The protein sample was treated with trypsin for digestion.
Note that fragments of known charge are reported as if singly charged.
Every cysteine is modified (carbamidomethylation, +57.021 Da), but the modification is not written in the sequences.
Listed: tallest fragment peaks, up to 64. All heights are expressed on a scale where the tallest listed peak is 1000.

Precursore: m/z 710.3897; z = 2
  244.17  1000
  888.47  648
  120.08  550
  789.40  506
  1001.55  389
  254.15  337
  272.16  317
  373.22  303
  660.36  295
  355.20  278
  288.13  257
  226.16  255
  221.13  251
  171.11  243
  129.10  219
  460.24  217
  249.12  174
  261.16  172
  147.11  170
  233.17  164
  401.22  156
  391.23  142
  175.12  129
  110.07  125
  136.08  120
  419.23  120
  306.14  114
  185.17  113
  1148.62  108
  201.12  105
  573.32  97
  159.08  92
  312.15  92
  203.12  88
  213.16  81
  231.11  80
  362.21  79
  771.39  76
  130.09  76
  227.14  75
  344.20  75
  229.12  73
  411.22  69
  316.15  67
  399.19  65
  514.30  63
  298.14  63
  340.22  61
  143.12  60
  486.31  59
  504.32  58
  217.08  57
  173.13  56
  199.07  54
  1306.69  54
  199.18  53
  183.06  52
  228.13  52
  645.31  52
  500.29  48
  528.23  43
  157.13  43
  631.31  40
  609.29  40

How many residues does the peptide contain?
Peptide length = 13 residues.

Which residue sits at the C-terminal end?
Lysine, K.

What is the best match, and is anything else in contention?
- LGTFLVESLSEPK, high

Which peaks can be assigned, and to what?
y1 at 147.11, y2 at 244.17, y4 at 460.24, y5 at 573.32, y6 at 660.36, y7 at 789.40, y8 at 888.47, y9 at 1001.55, y10 at 1148.62, y12 at 1306.69, b2 at 171.11, b3 at 272.16, b4 at 419.23, y1-H2O at 129.10, y1-NH3 at 130.09, y2-H2O at 226.16, y2-NH3 at 227.14, y3-H2O at 355.20, y7-H2O at 771.39, b3-H2O at 254.15, b4-H2O at 401.22, b5-H2O at 514.30, a2 at 143.12, a4 at 391.23, internal-GT at 159.08, internal-SL-CO at 173.13, internal-LV-CO at 185.17, internal-ES-H2O at 199.07, internal-SL at 201.12, internal-LV at 213.16, internal-ES at 217.08, internal-TF-CO at 221.13, internal-VE at 229.12, internal-TF-H2O at 231.11, internal-FL-CO at 233.17, internal-TF at 249.12, internal-FL at 261.16, internal-GTF-H2O at 288.13, internal-VES-H2O at 298.14, internal-GTF at 306.14, internal-VES at 316.15, internal-TFL-H2O at 344.20, internal-TFL at 362.21, imm F at 120.08

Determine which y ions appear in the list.
y1, y2, y4, y5, y6, y7, y8, y9, y10 and y12.

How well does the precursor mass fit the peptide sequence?
Compared with the calculated m/z (710.3901), the error amounts to -0.6 ppm.

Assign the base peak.
Assignment for m/z 244.17: y2, i.e. the last 2 residues (PK), charge 1+.